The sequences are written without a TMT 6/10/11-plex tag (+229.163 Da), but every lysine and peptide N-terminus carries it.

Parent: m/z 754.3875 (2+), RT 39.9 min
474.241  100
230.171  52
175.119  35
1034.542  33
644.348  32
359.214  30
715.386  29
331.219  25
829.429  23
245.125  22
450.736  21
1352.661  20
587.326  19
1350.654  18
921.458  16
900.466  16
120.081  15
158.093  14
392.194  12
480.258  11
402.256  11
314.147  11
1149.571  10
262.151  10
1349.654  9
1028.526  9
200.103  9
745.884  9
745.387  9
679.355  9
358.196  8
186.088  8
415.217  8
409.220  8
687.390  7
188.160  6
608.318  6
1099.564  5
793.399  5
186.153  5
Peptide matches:
  EDLGANAQAFSR: near certain, 99%
Chemical formula: C61[13C]4H103N18[15N]O22 | Monoisotopic mass: 1506.7630 Da | Mass error: -1.7 ppm | Explained intensity: 85% | Neutral mass: 1506.760 Da
Ions assigned: 120.081 Imm-F; 158.093 y1-NH3; 175.119 y1; 186.088 int. AN; 200.103 int. AQ; 230.171 cleaved tag; 245.125 y2-NH3; 262.151 y2; 314.147 int. NAQ; 331.219 a1; 359.214 b1; 392.194 y3-NH3; 409.220 y3; 474.241 b2; 480.258 y4; 587.326 b3; 608.318 y5; 644.348 b4; 679.355 y6; 687.390 a5; 715.386 b5; 745.387 parent-H2O^2; 745.884 parent-NH3^2; 793.399 y7; 829.429 b6; 900.466 b7; 921.458 y9; 1028.526 b8; 1034.542 y10; 1099.564 b9; 1149.571 y11

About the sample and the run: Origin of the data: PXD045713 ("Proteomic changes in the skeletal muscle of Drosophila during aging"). The biological material was derived from Drosophila melanogaster. Experimental condition: run type: fraction series; strain: w1118; material: thorax (skeletal muscle), male; mixed conditions: age 1 week and 8 weeks; fraction: 4. The digestion used trypsin. The instrument was Orbitrap Fusion, and the fragmentation method was HCD.